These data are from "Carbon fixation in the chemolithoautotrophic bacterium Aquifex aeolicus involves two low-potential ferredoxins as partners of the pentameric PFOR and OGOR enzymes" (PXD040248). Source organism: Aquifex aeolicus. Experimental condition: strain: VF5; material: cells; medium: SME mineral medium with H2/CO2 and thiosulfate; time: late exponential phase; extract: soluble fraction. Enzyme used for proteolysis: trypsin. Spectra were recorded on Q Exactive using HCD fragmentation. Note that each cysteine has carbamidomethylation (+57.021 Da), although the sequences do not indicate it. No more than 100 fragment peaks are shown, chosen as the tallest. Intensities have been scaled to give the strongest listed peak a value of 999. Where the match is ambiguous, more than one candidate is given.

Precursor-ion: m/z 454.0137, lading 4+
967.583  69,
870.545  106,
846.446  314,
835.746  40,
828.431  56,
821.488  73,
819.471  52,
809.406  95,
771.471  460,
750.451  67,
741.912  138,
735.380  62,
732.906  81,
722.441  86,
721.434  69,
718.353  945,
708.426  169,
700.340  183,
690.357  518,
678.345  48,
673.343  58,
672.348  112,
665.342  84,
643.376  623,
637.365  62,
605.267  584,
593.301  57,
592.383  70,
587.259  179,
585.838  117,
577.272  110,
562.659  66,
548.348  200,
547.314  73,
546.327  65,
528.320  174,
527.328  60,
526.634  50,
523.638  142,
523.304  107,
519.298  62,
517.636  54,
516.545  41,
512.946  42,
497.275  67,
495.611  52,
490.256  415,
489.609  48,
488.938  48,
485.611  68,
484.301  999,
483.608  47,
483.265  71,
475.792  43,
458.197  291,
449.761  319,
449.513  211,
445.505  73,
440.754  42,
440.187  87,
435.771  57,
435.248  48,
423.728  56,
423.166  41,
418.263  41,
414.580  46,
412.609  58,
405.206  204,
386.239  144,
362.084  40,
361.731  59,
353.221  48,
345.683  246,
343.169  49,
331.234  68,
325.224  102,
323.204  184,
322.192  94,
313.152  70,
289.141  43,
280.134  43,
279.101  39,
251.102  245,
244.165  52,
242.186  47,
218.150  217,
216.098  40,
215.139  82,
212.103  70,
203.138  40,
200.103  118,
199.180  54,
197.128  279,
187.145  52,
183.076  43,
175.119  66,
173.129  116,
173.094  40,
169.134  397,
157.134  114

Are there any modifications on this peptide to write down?
No modifications to list.

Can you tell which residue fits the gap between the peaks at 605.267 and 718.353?
A difference of 113.086 is observed; it matches leucine or isoleucine (L/I), residue mass 113.084.

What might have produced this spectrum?
EGRDFIKPVKPNTIAK
Probability correct: 99%

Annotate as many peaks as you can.
y2 = 218.150; y3 = 331.234; y5 = 546.327; y6 = 643.376; y6^2 = 322.192; y7 = 771.471; y7^2 = 386.239; y8 = 870.545; y8^2 = 435.771; y9 = 967.583; y9^2 = 484.301; y9^3 = 323.204; y10^2 = 548.348; b3 = 343.169; b4 = 458.197; b5 = 605.267; b6 = 718.353; b7 = 846.446; b7^2 = 423.728; b10^2 = 585.838; b13^2 = 741.912; y5-18 = 528.320; y9-17^2 = 475.792; b4-18 = 440.187; b5-18 = 587.259; b6-18 = 700.340; b7-18 = 828.431; b13-18^2 = 732.906; a5 = 577.272; a6 = 690.357; p-18^4 = 449.513; p-17^4 = 449.761; int(PV-28) = 169.134; int(TI-28) = 187.145; int(PV) = 197.128; int(PN) = 212.103; int(TI) = 215.139; int(NT) = 216.098; int(IK) = 242.186; int(PNT) = 313.152; int(KPV) = 325.224; int(PNTIA) = 497.275; int(PVKPNT) = 637.365

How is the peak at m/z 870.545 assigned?
That peak, m/z 870.545, is y8: the last 8 residues (VKPNTIAK), charge 1+.

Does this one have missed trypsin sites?
1 skipped, after R3.